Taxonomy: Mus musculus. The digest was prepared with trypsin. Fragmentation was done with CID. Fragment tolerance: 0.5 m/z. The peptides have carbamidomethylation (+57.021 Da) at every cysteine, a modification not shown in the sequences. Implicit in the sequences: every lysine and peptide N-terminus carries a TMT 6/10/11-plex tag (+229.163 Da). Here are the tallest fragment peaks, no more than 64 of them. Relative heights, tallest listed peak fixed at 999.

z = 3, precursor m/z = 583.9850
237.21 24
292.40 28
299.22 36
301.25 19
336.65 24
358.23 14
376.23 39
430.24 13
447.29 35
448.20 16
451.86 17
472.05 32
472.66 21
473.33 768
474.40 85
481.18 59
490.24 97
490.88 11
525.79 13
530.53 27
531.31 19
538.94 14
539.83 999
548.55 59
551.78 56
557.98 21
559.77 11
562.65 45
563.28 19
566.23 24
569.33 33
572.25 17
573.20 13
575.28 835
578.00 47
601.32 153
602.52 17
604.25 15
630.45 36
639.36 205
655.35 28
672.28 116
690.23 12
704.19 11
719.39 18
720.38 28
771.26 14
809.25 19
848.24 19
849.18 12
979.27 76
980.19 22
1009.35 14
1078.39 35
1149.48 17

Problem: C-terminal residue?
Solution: Lysine, K.

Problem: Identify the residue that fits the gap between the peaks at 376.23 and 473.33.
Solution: The residue mass of proline (P) is 97.05, which matches the gap of 97.10.

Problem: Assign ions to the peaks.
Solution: 237.21: y2++, 336.65: y4++, 376.23: y1+, 473.33: y2+, 474.40: y2+ isotope, 481.18: b7-H2O++, 490.24: b7++, 539.83: b8++, 566.23: b9-H2O++, 575.28: b9++, 578.00: precursor-H2O+++, 601.32: y3+, 602.52: y3+ isotope, 630.45: b10-H2O++, 639.36: b10++, 655.35: y4-NH3+, 672.28: y4+, 979.27: b7+, 980.19: b7+ isotope, 1078.39: b8+

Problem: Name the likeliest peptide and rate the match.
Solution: SVNCGTMVAQPK (high, 99%)

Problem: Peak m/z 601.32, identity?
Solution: m/z 601.32 is labelled y3+, which refers to the last 3 residues (QPK), charge 1+.

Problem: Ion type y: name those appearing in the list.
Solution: y1, y2, y3 and y4.

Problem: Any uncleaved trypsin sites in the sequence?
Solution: No site was missed.

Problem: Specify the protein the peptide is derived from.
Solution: Septin (Septin7, E9Q1G8), residues 14 to 25.